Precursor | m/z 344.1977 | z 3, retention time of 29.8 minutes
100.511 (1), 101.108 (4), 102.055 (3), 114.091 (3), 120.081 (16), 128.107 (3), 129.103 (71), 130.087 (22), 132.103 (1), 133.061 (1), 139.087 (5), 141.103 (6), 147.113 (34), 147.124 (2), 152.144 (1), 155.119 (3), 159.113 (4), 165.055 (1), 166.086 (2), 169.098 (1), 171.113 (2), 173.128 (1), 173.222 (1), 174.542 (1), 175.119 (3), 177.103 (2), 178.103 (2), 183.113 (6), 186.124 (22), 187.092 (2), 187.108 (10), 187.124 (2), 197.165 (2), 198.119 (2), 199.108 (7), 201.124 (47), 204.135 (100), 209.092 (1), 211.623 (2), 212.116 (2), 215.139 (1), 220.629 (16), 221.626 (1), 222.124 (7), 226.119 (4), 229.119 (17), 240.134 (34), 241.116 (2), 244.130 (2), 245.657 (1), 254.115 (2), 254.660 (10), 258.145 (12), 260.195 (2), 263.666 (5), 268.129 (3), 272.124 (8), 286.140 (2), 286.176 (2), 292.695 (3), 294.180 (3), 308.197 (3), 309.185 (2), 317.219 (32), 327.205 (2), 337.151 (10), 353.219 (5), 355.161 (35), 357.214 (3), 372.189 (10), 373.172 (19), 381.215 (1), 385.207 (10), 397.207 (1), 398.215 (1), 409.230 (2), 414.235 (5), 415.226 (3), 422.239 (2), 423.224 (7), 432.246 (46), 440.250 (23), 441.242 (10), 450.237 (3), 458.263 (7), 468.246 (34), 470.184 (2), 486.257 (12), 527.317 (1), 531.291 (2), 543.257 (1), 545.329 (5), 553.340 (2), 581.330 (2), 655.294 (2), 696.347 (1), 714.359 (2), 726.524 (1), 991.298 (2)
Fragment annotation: 147.113 y1 +K, 204.135 y2 +G, 317.219 y3 +L, 159.113 y3²⁺, 432.246 y4 +D, 545.329 y5 +L, 258.145 b2 +EK, 373.172 b3 +D, 187.092 b3²⁺, 486.257 b4 +I, 129.103 y1-H2O, 130.087 y1-NH3, 186.124 y2-H2O, 187.108 y2-NH3, 414.235 y4-H2O, 527.317 y5-H2O, 240.134 b2-H2O, 241.116 b2-NH3, 355.161 b3-H2O, 468.246 b4-H2O, 581.330 b5-H2O, 102.055 a1, 458.263 a4, 171.113 int. LG, 201.124 int. DI-CO, 229.119 int. DI, 244.130 int. KD, 286.140 int. DLG, 357.214 int. KDI, 101.108 imm(K)
Sequence: EKDILDLGK - secure, 99%
Modifications: none; Chemical formula: C45H79N11O16; Monoisotopic mass: 1029.5706 Da; Error: +0.6 ppm; Backbone bonds with an ion: 7 of 8; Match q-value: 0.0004; Measured neutral mass: 1029.571 Da

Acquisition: The protein sample was treated with trypsin for digestion. Data were collected with HCD fragmentation on Q Exactive HF.